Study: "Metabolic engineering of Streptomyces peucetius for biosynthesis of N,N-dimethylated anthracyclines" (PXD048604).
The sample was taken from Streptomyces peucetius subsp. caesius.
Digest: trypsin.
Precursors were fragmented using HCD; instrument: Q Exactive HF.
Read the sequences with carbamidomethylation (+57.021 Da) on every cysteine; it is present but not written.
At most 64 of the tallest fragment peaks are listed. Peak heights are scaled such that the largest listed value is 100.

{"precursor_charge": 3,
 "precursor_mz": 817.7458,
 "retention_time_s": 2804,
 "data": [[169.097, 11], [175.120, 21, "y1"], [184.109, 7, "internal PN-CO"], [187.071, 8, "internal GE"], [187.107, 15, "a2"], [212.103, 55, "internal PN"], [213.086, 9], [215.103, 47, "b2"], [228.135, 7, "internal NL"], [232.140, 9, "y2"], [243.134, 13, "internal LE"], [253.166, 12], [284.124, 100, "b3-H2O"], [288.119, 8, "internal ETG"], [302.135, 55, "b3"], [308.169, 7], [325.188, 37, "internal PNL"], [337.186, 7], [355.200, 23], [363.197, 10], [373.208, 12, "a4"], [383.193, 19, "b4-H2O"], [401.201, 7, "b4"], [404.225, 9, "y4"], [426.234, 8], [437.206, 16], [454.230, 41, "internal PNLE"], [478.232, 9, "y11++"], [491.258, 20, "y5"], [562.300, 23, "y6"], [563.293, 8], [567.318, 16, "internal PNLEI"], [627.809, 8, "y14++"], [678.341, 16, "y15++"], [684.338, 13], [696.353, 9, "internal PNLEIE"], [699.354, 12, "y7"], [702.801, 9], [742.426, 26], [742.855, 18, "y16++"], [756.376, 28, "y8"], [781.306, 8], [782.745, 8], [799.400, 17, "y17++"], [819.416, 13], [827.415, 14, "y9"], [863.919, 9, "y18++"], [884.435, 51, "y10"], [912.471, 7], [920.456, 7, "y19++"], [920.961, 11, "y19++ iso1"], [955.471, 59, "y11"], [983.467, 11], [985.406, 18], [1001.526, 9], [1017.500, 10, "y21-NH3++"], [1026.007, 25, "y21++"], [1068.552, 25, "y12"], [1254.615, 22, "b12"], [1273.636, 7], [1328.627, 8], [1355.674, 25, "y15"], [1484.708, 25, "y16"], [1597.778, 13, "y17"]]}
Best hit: VDSVPNLEIETGEIAGAGHASATGR
Chance of being right: 99%
PTMs: none
Formula: C102H167N31O39
Share of listed intensity explained: 79%
Bonds covered: 21 of 24
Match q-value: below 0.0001
Taxon: Streptomyces peucetius
Neutral mass: 2450.216 Da
Stretches of unproven order: V1-D2, P5-N6, A22-T23